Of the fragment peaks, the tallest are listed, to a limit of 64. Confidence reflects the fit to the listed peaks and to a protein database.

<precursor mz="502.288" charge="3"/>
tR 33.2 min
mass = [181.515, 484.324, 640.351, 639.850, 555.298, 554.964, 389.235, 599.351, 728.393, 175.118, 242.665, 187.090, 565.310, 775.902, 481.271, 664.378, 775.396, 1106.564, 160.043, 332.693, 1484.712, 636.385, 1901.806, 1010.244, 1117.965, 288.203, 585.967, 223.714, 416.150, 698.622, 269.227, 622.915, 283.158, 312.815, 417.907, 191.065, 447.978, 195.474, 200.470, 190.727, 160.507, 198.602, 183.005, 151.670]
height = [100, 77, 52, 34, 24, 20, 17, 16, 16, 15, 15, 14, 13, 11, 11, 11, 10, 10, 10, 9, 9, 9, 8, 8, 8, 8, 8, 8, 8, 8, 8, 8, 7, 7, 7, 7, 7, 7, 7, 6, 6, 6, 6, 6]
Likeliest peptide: KGHLEVLEDPLVR (99%)
Matched intensity: 31%
Bonds covered: 6 of 12
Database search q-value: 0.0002
Source protein: Uncharacterized protein (CHLRE_17g702250v5, A0A2K3CP03)
Residues: 298-310
Precursor neutral mass: 1503.842 Da
Residues the ladder does not order: K1-E5, P10-V12
Assigned peaks:
175.118,y(1)
484.324,y(4)
242.665,y(4)^2
599.351,y(5)
728.393,y(6)
565.310,b(5)
283.158,b(5)^2
664.378,b(6)
332.693,b(6)^2
389.235,b(7)^2
636.385,a(6)

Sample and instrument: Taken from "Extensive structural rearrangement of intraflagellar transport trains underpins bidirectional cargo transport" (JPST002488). This one is from Chlamydomonas reinhardtii. The sample: strain: CC-4422 (dhc1b-3, mt+); genotype: dhc1b-3 temperature-sensitive dynein-2 heavy chain mutant; material: cilia; treatment: 34 °C for 10 hours, in situ DSSO cross-linking; medium: Tris-acetate-phosphate (TAP); extract: DSSO cross-linked peptides, size exclusion chromatography fraction; fraction: SEC C4. The proteins underwent trypsin digestion. Instrument of acquisition: Orbitrap Eclipse.